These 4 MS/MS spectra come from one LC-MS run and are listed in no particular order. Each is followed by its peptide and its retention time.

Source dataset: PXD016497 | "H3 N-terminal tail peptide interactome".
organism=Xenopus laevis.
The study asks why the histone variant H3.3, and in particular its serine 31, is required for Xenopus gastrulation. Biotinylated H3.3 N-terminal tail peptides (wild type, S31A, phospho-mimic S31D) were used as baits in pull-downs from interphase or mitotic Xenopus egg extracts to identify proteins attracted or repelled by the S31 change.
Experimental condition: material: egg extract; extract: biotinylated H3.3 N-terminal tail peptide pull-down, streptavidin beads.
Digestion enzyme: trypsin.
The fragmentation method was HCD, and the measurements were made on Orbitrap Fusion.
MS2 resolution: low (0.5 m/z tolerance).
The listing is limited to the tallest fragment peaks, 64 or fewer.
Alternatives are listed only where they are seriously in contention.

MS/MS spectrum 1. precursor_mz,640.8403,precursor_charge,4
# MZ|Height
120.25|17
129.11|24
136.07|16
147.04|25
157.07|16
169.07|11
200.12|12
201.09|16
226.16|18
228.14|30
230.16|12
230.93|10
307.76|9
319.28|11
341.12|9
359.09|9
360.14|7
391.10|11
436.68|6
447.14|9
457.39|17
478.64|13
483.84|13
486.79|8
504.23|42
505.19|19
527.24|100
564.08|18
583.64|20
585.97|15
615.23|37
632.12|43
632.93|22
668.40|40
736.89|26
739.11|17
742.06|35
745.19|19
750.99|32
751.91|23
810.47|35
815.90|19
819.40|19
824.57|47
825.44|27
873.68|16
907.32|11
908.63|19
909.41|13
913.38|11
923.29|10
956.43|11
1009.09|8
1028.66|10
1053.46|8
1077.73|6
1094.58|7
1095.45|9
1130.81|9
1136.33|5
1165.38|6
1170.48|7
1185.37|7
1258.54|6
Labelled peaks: 120.25 Imm-F, 129.11 y1-H2O, 136.07 Imm-Y, 147.04 y1, 200.12 a2, 228.14 b2, 230.16 y2-H2O, 359.09 y3-NH3, 391.10 b3, 447.14 y4, 457.39 y9++, 504.23 y5, 505.19 y5 isotope, 583.64 b10++, 615.23 y6-NH3, 632.12 y6, 632.93 y6 isotope, 668.40 b12-H2O++, 742.06 b13-H2O++, 745.19 y7, 750.99 b13++, 824.57 b14++, 908.63 b16++, 913.38 y9, 1165.38 b10
Peptide: INYPKPALMHSTFFPALQGAQTK
Probability: 0.99
RT (min): 70.1

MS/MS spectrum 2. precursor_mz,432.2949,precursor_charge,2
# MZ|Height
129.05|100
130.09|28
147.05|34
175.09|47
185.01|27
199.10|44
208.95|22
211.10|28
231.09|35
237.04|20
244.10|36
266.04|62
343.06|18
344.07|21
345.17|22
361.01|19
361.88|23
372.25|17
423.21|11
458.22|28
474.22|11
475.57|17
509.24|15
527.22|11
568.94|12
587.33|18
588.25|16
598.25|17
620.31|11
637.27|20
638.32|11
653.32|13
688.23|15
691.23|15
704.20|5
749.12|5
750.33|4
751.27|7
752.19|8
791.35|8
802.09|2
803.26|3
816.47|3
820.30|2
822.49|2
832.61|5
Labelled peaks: 129.05 y1-H2O, 147.05 y1, 244.10 y2, 266.04 b2, 372.25 y3, 423.21 parent-H2O++, 474.22 b4-H2O, 598.25 y5, 620.31 b5
Peptide: KHLLKPK
Probability: 0.90
RT (min): 27.3

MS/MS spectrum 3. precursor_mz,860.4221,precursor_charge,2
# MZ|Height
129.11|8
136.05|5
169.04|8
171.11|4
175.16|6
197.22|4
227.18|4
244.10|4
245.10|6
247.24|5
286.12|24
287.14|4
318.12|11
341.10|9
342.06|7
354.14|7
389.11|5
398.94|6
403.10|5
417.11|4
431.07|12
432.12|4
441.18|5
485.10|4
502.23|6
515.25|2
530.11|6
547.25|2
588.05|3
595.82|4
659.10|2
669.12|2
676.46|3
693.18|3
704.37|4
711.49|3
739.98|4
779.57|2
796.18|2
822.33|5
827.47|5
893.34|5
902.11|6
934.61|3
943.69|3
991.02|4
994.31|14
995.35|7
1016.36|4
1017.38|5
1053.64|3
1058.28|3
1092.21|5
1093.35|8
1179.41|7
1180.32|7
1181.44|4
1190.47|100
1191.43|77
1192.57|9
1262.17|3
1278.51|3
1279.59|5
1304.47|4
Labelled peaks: 171.11 b2, 175.16 y1, 286.12 b3, 389.11 a4, 398.94 b4-H2O, 417.11 b4, 502.23 a5, 530.11 b5, 547.25 y9++, 595.82 y10++, 693.18 y5, 822.33 y6, 827.47 b8, 893.34 y7, 994.31 y8, 995.35 y8 isotope, 1093.35 y9, 1190.47 y10, 1191.43 y10 isotope
Peptide: VADMLPVTAENFQER
Probability: 0.99
RT (min): 71.3

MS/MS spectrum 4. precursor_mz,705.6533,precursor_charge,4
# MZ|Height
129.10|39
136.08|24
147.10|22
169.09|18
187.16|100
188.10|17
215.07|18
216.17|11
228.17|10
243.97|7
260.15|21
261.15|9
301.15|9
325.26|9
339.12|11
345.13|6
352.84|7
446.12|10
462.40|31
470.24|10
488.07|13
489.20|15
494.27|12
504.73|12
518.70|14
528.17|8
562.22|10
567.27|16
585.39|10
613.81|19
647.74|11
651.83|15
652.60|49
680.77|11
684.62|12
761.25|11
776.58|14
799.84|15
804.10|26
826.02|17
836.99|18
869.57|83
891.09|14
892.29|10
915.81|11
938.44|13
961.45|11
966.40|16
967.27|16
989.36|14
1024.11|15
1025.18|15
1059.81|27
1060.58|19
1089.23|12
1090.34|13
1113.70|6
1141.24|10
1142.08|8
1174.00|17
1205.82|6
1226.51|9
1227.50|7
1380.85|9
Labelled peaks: 129.10 y1-H2O, 136.08 Imm-Y, 147.10 y1, 187.16 a2, 215.07 b2, 260.15 y2, 446.12 y4, 585.39 b10++, 613.81 y11++, 761.25 y20+++, 776.58 y14++, 804.10 y21+++, 826.02 y15++, 836.99 y22+++, 869.57 y23+++, 961.45 y9, 1059.81 y19++, 1141.24 y20++, 1226.51 y11, 1227.50 y11 isotope
Peptide: TLPVKYPLKEVIVIHQDSEALADIK
Probability: 0.99
RT (min): 72.1